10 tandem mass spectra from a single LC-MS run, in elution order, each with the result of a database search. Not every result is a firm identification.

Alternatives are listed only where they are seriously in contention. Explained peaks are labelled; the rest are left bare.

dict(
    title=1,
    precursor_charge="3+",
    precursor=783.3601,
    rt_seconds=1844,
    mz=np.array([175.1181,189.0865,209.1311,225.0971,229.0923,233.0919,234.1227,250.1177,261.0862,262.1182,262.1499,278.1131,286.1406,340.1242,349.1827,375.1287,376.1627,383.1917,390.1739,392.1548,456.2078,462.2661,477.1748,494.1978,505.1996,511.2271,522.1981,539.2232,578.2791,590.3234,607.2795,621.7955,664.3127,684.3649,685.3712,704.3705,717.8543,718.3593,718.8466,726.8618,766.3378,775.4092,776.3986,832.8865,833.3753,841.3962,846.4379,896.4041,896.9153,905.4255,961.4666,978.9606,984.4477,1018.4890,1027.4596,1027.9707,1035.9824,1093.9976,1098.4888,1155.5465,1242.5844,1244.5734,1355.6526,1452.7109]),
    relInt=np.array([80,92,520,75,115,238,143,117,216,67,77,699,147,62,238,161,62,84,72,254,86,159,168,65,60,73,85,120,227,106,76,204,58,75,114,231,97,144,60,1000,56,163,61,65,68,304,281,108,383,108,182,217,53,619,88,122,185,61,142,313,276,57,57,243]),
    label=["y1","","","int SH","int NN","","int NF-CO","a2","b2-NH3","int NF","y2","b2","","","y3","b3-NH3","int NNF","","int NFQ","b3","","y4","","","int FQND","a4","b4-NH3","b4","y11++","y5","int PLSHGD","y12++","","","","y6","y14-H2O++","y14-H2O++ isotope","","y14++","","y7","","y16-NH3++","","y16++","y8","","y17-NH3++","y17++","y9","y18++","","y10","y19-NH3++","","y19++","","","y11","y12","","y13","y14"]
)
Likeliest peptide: YNNFQNDPLSHGDAANQISSR (confidence 0.99)

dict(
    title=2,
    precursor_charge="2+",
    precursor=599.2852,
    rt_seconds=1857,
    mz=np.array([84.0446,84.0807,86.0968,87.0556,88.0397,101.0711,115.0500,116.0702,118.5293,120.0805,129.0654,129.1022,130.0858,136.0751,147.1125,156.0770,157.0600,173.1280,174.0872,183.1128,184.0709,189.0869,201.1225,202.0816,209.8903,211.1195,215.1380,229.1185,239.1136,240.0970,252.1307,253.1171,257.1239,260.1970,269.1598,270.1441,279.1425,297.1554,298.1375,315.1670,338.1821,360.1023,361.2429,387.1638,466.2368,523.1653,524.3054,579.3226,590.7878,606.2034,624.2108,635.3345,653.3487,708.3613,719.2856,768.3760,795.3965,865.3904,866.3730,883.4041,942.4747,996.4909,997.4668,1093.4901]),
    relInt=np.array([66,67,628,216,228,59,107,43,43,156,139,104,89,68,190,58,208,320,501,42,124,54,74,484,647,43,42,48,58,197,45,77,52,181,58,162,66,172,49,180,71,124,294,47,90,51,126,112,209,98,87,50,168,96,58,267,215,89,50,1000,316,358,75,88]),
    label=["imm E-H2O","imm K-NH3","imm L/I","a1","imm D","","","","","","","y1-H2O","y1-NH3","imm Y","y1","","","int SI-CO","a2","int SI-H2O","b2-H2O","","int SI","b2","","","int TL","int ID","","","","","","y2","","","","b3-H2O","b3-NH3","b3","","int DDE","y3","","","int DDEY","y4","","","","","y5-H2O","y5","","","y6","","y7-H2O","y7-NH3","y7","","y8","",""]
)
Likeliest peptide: NSIDDEYTLK (confidence 0.99)

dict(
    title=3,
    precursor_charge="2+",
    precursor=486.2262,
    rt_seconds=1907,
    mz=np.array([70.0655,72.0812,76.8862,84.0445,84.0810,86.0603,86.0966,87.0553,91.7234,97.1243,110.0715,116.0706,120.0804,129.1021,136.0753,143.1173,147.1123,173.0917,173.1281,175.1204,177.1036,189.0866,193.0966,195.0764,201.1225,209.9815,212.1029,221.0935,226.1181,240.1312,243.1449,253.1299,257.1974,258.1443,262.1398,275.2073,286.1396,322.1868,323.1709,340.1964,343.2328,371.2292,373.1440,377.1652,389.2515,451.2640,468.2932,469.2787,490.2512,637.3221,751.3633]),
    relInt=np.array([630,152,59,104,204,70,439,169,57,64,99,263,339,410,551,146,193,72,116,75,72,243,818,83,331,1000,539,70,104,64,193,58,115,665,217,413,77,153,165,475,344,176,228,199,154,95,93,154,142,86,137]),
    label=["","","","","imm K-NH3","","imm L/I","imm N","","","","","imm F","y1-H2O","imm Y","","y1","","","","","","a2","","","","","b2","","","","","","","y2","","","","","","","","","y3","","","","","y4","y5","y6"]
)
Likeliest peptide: GYNFIDDK (confidence 0.99)

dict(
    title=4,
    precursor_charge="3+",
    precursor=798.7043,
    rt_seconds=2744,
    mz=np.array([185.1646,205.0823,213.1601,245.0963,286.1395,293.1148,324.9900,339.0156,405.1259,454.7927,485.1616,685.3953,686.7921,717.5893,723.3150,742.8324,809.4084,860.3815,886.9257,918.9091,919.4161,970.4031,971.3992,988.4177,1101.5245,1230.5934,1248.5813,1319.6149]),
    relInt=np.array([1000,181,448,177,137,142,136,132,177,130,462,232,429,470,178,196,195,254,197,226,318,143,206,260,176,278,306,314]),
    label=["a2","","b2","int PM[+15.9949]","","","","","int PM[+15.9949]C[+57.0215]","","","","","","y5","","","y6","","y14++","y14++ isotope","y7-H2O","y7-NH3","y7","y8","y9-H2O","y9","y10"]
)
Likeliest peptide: VITDEPM[+15.9949]C[+57.0215]LAFIQHC[+57.0215]EWTK (confidence 0.90)

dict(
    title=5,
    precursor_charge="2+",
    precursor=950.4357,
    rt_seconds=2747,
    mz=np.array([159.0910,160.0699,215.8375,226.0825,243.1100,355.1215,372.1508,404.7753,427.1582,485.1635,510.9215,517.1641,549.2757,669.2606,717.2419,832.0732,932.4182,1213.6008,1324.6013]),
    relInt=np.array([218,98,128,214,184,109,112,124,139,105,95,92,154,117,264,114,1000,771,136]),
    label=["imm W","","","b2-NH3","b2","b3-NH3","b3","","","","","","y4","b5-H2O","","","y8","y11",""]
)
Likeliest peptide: QNEWEPAIPNGDSWTR (confidence 0.90)

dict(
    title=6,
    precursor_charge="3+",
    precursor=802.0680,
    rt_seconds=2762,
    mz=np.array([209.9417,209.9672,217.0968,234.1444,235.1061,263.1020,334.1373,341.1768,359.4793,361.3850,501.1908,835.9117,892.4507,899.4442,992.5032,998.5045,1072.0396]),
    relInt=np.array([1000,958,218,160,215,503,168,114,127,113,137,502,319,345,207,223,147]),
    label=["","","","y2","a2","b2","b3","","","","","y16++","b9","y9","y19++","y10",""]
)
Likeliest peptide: FDASSLIGTQEEKVFTTSSAASK (confidence 0.90)

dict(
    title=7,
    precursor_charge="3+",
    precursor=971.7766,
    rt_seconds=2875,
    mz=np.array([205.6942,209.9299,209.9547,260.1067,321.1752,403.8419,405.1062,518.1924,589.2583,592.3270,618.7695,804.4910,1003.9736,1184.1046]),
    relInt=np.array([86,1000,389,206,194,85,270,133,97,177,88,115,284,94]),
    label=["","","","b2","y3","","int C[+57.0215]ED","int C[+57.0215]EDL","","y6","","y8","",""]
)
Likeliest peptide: VC[+57.0215]EDLFGSPYC[+57.0215]QWTDNHIVTAVSSK (confidence 0.60); or none of these (confidence 0.40)

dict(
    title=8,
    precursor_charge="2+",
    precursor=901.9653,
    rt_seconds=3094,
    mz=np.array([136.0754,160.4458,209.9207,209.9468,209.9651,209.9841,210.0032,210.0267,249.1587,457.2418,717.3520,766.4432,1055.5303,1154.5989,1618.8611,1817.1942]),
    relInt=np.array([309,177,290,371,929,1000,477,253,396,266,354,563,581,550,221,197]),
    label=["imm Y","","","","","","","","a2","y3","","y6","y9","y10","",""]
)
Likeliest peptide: LYDGSIVSSDPIVYFK (confidence 0.90)

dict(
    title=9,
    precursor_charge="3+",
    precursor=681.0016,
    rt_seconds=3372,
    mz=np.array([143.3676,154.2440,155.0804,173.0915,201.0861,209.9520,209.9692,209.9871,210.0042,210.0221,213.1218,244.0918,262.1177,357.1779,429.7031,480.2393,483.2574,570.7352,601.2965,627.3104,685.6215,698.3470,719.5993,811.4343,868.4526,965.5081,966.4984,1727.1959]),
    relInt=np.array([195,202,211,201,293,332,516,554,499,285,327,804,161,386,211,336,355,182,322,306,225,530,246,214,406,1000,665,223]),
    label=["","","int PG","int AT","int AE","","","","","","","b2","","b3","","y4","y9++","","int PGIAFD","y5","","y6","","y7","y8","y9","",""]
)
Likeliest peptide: DQLFAEATAEPGIAFDFAK (confidence 0.90)

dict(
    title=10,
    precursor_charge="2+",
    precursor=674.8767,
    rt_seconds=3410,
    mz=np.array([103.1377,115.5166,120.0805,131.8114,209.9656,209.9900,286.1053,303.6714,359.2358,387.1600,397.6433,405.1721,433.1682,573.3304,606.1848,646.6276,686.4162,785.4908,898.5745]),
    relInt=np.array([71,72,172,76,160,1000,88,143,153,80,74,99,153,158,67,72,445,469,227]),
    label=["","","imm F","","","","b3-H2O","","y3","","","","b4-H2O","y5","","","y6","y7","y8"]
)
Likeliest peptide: ESSFLVIVDALR (confidence 0.90)

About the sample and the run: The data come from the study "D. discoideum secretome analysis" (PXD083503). Source species: Dictyostelium discoideum. Sample details: material: culture supernatant (secretome); treatment: starvation; time: 6 h; medium: phosphate buffer-sorbitol with 100 µM CaCl2. Peptides were produced with trypsin as the protease. Measurements were performed with Q Exactive as the instrument.